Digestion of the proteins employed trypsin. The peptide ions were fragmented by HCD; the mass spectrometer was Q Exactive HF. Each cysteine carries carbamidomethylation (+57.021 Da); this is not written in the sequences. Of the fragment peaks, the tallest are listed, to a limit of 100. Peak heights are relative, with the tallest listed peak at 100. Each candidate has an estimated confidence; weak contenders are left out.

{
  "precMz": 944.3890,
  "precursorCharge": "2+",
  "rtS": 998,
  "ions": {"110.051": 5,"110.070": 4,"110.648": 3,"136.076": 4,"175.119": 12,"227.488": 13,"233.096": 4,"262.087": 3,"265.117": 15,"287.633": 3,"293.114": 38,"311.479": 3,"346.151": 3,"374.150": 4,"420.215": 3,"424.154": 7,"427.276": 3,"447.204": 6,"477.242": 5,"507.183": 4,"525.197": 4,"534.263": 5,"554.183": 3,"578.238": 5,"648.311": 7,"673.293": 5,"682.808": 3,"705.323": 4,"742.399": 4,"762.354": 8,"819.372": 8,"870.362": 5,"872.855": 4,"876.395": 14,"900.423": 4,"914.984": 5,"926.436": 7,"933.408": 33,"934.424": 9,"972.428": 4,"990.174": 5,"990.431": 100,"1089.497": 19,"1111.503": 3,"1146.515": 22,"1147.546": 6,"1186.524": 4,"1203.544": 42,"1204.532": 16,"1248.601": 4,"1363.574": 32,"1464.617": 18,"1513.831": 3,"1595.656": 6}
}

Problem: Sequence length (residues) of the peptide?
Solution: It has 22 residues.

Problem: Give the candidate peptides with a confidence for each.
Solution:
1. YEMTCGGVGGGGGGGGGGGTSR: 0.99

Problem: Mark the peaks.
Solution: 136.076 Y immonium, 175.119 y1, 233.096 internal MT, 262.087 internal TC, 265.117 a2, 293.114 b2, 374.150 internal CGGV, 420.215 y4, 424.154 b3, 477.242 y5, 507.183 b4-H2O, 525.197 b4, 534.263 y6, 648.311 y8, 673.293 y18-H2O^2, 705.323 y9, 762.354 y10, 819.372 y11, 876.395 y12, 933.408 y13, 972.428 y14-H2O, 990.431 y14, 1089.497 y15, 1146.515 y16, 1186.524 y17-NH3, 1203.544 y17, 1363.574 y18, 1464.617 y19, 1595.656 y20

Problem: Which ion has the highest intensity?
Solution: You are looking at y14 at m/z 990.431, which corresponds to the last 14 residues (GGGGGGGGGGGTSR), charge 1+.

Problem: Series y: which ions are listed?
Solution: y1, y4, y5, y6, y8, y9, y10, y11, y12, y13, y14, y15, y16, y17, y18, y19 and y20.

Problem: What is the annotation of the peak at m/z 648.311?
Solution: It is y8 at m/z 648.311: the last 8 residues (GGGGGTSR), charge 1+.

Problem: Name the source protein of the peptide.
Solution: Desmoplakin (DSP, E1BKT9), residues 28 to 49.